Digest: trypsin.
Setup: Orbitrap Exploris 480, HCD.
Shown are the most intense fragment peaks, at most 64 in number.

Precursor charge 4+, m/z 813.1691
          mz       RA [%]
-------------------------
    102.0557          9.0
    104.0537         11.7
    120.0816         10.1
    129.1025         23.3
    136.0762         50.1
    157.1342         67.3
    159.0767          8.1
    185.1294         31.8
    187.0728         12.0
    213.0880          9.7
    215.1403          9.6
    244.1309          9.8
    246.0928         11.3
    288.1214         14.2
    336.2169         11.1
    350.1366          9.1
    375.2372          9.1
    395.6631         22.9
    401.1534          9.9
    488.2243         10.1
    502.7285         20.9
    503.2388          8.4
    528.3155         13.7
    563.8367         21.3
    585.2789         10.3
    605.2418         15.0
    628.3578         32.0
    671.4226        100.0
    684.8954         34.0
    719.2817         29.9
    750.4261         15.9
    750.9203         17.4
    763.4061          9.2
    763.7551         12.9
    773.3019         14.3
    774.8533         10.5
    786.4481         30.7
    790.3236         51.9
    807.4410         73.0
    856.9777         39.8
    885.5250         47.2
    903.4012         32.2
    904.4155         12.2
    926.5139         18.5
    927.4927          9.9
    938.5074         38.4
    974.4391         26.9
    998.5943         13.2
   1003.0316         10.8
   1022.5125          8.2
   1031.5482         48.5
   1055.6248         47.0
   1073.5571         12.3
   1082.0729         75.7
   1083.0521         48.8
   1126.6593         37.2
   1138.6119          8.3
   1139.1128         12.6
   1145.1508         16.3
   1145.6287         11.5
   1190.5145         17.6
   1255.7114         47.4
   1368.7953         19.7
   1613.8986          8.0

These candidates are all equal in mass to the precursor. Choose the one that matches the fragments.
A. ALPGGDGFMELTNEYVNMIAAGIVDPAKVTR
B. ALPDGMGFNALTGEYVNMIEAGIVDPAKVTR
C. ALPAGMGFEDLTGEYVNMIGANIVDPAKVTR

Chosen: B (ALPDGMGFNALTGEYVNMIEAGIVDPAKVTR). Tally of matched b and y ions: 12 for A, 28 for B and 8 for C.

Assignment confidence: firm
Fragment matches: 102.0557: imm(E), 104.0537: imm(M), 120.0816: imm(F), 136.0762: imm(Y), 157.1342: a(2), 159.0767: int TG, 185.1294: b(2), 187.0728: int GE, 213.0880: int PD, 215.1403: int LT, 246.0928: int NM, 288.1214: int TGE, 336.2169: y(6)^2, 350.1366: int GEY, 375.2372: y(3), 401.1534: int PDGM, 528.3155: y(10)^2, 563.8367: y(11)^2, 585.2789: b(6), 605.2418: int PDGMGF, 628.3578: y(12)^2, 671.4226: y(6), 684.8954: y(13)^2, 750.4261: y(14)^2, 786.4481: y(7), 807.4410: y(15)^2, 856.9777: y(16)^2, 885.5250: y(8), 903.4012: b(9), 938.5074: y(17)^2, 974.4391: b(10), 998.5943: y(9), 1003.0316: y(18)^2, 1022.5125: y(29)^3, 1031.5482: y(19)^2, 1055.6248: y(10), 1073.5571: y(20)-17^2, 1082.0729: y(20)^2, 1126.6593: y(11), 1138.6119: y(21)^2, 1139.1128: y(21)^2 M+1, 1255.7114: y(12), 1368.7953: y(13), 1613.8986: y(15)